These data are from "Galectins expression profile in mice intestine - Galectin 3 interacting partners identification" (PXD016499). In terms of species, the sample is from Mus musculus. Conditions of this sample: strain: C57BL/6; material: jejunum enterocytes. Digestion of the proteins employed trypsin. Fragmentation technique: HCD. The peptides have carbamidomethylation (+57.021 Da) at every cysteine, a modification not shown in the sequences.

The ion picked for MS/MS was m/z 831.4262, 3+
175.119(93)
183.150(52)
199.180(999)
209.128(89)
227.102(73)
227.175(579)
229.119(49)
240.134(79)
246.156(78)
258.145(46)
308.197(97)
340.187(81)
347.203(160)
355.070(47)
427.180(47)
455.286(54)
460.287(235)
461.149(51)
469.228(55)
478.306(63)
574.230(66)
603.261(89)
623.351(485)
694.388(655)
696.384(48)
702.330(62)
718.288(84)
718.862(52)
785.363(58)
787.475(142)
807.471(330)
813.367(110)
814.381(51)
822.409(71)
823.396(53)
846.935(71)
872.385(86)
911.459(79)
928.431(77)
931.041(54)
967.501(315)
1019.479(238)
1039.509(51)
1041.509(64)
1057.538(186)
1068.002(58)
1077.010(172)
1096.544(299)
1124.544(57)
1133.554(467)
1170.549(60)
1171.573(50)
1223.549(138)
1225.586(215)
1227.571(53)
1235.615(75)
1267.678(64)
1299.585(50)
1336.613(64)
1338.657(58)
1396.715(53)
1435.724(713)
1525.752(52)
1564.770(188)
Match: LILDSEEKEPLEECLAYLTAR
Assignment confidence: very high, 99%
Mods: only the fixed ones; Molecular formula: C109H178N26O38S; Calculated monoisotopic mass: 2491.2516 Da; Error: +2.1 ppm; Intensity explained: 75%; Backbone bonds with an ion: 17 of 20; Protein match: FAD synthase (Flad1, Q8R123); Residues: 230-250; Observed mass: 2491.257 Da; Stretches of unproven order: S5-E6, P10-L11
Labelled peaks: y1+ at 175.12, a2+ at 199.18, int(EP) at 227.10, b2+ at 227.18, int(LD) at 229.12, int(EK-H2O) at 240.13, y2+ at 246.16, int(EK) at 258.15, int(EPL) at 340.19, y3+ at 347.20, b4+ at 455.29, y4+ at 460.29, int(DSEE) at 461.15, int(EPLE) at 469.23, y5+ at 623.35, y6+ at 694.39, y7+ at 807.47, y14++ at 846.94, y15++ at 911.46, y8+ at 967.50, b9+ at 1057.54, y18-H2O++ at 1068.00, y18++ at 1077.01, y9+ at 1096.54, y19-H2O++ at 1124.54, y19++ at 1133.55, y10+ at 1225.59, b11+ at 1267.68, b12+ at 1396.72, y12+ at 1435.72, b13+ at 1525.75, y13+ at 1564.77